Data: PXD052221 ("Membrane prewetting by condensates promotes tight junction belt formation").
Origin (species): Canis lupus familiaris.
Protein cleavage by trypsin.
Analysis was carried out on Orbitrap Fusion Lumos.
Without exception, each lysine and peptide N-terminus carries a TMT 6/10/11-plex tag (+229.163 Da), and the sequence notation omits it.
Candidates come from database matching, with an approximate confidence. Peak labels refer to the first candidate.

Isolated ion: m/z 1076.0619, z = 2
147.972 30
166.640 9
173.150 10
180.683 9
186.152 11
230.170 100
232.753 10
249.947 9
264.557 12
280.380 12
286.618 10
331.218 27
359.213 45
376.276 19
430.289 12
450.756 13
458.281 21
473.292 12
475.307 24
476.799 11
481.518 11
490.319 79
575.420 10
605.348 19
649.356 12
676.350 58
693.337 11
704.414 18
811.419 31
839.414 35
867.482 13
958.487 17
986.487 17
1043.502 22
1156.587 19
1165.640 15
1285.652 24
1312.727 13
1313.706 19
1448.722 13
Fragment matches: 376.276 is y1, 490.319 is y2, 605.348 is y3, 704.414 is y4, 867.482 is y5, 1165.640 is y8, 359.213 is b1, 458.281 is b2, 676.350 is b3, 839.414 is b4, 986.487 is b5, 1043.502 is b6, 1156.587 is b7, 473.292 is y2-NH3, 331.218 is a1, 430.289 is a2, 811.419 is a4, 958.487 is a5, 230.170 is intact tag
Possible peptides:
- EVW[+31.9898]YFGLQYVDNK [strong, 90%]
Modifications: dioxidation on W3 | Formula: C96[13C]8H149N19[15N]2O28 | Theoretical neutral mass: 2150.1090 Da | Precursor error: +0.1 ppm | Cleavages seen: 12 of 12 | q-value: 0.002 | Source protein: Ezrin (EZR, A0A8C0NG72) | Position in protein: 41-53 | Taxon: Canis lupus | Neutral mass: 2150.109 Da